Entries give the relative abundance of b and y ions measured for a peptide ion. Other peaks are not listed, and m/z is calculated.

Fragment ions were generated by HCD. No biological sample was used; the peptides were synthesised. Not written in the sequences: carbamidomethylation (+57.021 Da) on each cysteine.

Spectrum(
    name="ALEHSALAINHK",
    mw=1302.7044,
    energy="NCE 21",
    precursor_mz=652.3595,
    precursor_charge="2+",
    ms2=[
    (147.113,14,"y1"),
    (185.128,8,"b2"),
    (284.172,22,"y2"),
    (398.215,36,"y3"),
    (451.230,47,"b4"),
    (495.778,100,"y9(2+)"),
    (511.299,16,"y4"),
    (538.262,27,"b5"),
    (560.299,91,"y10(2+)"),
    (579.307,48,"b11(2+)"),
    (582.336,31,"y5"),
    (609.299,27,"b6"),
    (695.420,29,"y6"),
    (722.383,26,"b7"),
    (766.457,30,"y7"),
    (793.420,25,"b8"),
    (853.489,66,"y8"),
    (906.504,34,"b9"),
    (990.548,19,"y9"),
    (1020.547,28,"b10"),
    (1119.591,9,"y10"),
    (1157.606,13,"b11")
]
)

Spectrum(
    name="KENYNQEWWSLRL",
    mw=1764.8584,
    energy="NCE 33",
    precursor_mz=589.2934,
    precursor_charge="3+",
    ms2=[
    (132.102,33,"y1"),
    (258.145,4,"b2"),
    (288.203,8,"y2"),
    (325.151,8,"b5(2+)"),
    (337.703,4,"y5(2+)"),
    (389.180,3,"b6(2+)"),
    (401.287,11,"y3"),
    (430.742,3,"y6(2+)"),
    (453.701,1,"b7(2+)"),
    (488.319,74,"y4"),
    (535.251,10,"b4"),
    (546.741,2,"b8(2+)"),
    (649.294,8,"b5"),
    (674.398,100,"y5"),
    (777.353,13,"b6"),
    (860.478,44,"y6"),
    (906.395,22,"b7"),
    (989.520,7,"y7"),
    (1092.474,4,"b8")
]
)

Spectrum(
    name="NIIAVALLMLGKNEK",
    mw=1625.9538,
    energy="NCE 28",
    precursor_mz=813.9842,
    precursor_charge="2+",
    ms2=[
    (147.113,54,"y1"),
    (228.134,100,"b2"),
    (276.155,8,"y2"),
    (341.218,60,"b3"),
    (390.198,24,"y3"),
    (412.255,68,"b4"),
    (511.324,31,"b5"),
    (518.293,10,"y4"),
    (558.826,4,"y10(2+)"),
    (575.315,43,"y5"),
    (582.361,31,"b6"),
    (608.360,5,"y11(2+)"),
    (643.879,16,"y12(2+)"),
    (688.399,33,"y6"),
    (695.445,22,"b7"),
    (700.421,74,"y13(2+)"),
    (808.529,18,"b8"),
    (819.439,54,"y7"),
    (932.523,58,"y8"),
    (939.570,9,"b9"),
    (1045.607,53,"y9"),
    (1116.645,80,"y10"),
    (1215.713,47,"y11"),
    (1286.750,66,"y12"),
    (1351.813,5,"b13"),
    (1399.834,45,"y13"),
    (1480.856,10,"b14")
]
)

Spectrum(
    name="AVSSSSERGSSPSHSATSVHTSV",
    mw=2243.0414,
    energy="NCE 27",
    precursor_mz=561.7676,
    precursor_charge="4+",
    ms2=[
    (171.113,15,"b2"),
    (205.118,1,"y2"),
    (258.145,3,"b3"),
    (306.166,1,"y3"),
    (443.225,1,"y4"),
    (513.254,2,"y10(2+)"),
    (604.954,1,"y18(3+)"),
    (605.297,2,"y12(2+)"),
    (633.965,4,"y19(3+)"),
    (646.968,5,"b20(3+)"),
    (662.975,9,"y20(3+)"),
    (680.651,3,"b21(3+)"),
    (691.986,96,"y21(3+)"),
    (692.329,100,"y14(2+)"),
    (725.009,2,"y22(3+)"),
    (730.373,2,"y7"),
    (801.410,3,"y8"),
    (888.442,4,"y9")
]
)

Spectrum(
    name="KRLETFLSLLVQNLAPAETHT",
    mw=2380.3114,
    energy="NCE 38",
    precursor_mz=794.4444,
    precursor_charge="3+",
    ms2=[
    (120.066,11,"y1"),
    (257.124,78,"y2"),
    (285.203,7,"b2"),
    (358.172,39,"y3"),
    (487.215,18,"y4"),
    (488.285,9,"b8(2+)"),
    (527.330,14,"b4"),
    (544.827,15,"b9(2+)"),
    (558.252,10,"y5"),
    (601.369,14,"b10(2+)"),
    (655.305,100,"y6"),
    (726.342,31,"y7"),
    (775.446,14,"b6"),
    (888.530,14,"b7"),
    (953.469,8,"y9"),
    (975.562,26,"b8"),
    (1088.646,27,"b9"),
    (1201.730,12,"b10")
]
)

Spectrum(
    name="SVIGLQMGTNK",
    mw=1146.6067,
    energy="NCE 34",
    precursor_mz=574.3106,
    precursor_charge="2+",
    ms2=[
    (147.113,27,"y1"),
    (187.108,55,"b2"),
    (261.156,9,"y2"),
    (300.192,3,"b3"),
    (357.213,8,"b4"),
    (362.203,7,"y3"),
    (419.225,28,"y4"),
    (470.297,2,"b5"),
    (481.260,5,"y9(2+)"),
    (550.265,36,"y5"),
    (678.324,23,"y6"),
    (791.408,21,"y7"),
    (848.429,100,"y8"),
    (961.514,50,"y9")
]
)

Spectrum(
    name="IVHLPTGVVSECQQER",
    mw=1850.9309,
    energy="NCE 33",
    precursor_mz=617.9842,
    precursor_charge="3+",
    ms2=[
    (175.119,17,"y1"),
    (213.160,1,"b2"),
    (280.643,1,"y4(2+)"),
    (304.162,13,"y2"),
    (331.205,1,"b6(2+)"),
    (350.219,46,"b3"),
    (359.716,4,"b7(2+)"),
    (360.658,13,"y5(2+)"),
    (409.250,8,"b8(2+)"),
    (425.180,2,"y6(2+)"),
    (432.220,21,"y3"),
    (458.784,3,"b9(2+)"),
    (463.303,49,"b4"),
    (468.696,7,"y7(2+)"),
    (502.300,2,"b10(2+)"),
    (518.230,4,"y8(2+)"),
    (560.279,26,"y4"),
    (566.822,1,"b11(2+)"),
    (661.403,3,"b6"),
    (695.325,1,"y12(2+)"),
    (718.425,40,"b7"),
    (720.309,67,"y5"),
    (817.493,71,"b8"),
    (849.352,34,"y6"),
    (916.561,12,"b9"),
    (936.384,100,"y7"),
    (1003.594,2,"b10"),
    (1035.452,18,"y8"),
    (1132.636,2,"b11"),
    (1134.521,1,"y9"),
    (1191.542,1,"y10"),
    (1389.643,1,"y12")
]
)

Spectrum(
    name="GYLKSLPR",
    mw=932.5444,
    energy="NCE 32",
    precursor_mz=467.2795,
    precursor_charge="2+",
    ms2=[
    (175.119,5,"y1"),
    (221.092,31,"b2"),
    (272.172,10,"y2"),
    (300.695,15,"y5(2+)"),
    (334.176,3,"b3"),
    (357.237,14,"y6(2+)"),
    (385.256,9,"y3"),
    (438.769,5,"y7(2+)"),
    (462.271,1,"b4"),
    (472.288,100,"y4"),
    (549.303,1,"b5"),
    (600.383,73,"y5"),
    (662.387,1,"b6"),
    (713.467,31,"y6"),
    (759.440,1,"b7")
]
)